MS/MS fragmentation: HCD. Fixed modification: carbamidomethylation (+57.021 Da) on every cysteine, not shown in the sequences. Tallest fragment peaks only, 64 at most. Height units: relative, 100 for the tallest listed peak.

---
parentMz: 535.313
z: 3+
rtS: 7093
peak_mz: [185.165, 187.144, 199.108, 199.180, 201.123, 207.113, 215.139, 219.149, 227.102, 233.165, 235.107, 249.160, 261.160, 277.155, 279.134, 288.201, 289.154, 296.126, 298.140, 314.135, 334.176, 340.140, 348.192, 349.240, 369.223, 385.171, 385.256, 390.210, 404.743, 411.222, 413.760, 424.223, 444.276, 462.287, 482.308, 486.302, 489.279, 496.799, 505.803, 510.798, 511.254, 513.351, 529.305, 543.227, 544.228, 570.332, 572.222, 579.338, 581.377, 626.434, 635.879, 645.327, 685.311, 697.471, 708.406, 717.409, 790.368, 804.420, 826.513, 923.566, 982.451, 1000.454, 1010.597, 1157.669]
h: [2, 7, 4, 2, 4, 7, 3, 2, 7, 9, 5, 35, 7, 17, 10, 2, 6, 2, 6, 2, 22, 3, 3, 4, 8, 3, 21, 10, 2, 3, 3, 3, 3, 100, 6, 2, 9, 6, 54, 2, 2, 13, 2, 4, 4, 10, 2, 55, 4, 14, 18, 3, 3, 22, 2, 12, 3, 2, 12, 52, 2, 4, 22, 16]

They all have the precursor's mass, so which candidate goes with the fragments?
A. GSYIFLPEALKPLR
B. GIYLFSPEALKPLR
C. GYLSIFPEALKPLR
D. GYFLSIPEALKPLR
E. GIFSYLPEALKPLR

Option B. In terms of matched b and y ions, the counts are 10 for A, 17 for B, 12 for C, 10 for D and 11 for E.

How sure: 99%
Peak annotations:
462.29 → y(8)^2+
579.34 → y(10)^2+
505.80 → y(9)^2+
923.57 → y(8)
249.16 → internal IY-CO
697.47 → y(6)
1010.60 → y(9)
334.18 → b(3)
385.26 → y(3)
635.88 → y(11)^2+
277.16 → internal IY
1157.67 → y(10)
626.43 → y(5)
513.35 → y(4)
826.51 → y(7)
717.41 → y(12)^2+
570.33 → y(10)-H2O^2+
233.17 → internal LF-CO
227.10 → internal PE
261.16 → internal LF
207.11 → internal FS-CO
496.80 → y(9)-H2O^2+
298.14 → internal PEA
235.11 → internal FS
349.24 → y(6)^2+
199.11 → internal PE-CO
424.22 → internal YLF
348.19 → internal LFS
413.76 → y(7)^2+
385.17 → internal SPEA
411.22 → internal PEAL
511.25 → internal YLFS
314.14 → internal SPE
529.31 → precursor-H2O^3+
708.41 → y(12)-H2O^2+
296.13 → internal SPE-H2O
288.20 → y(2)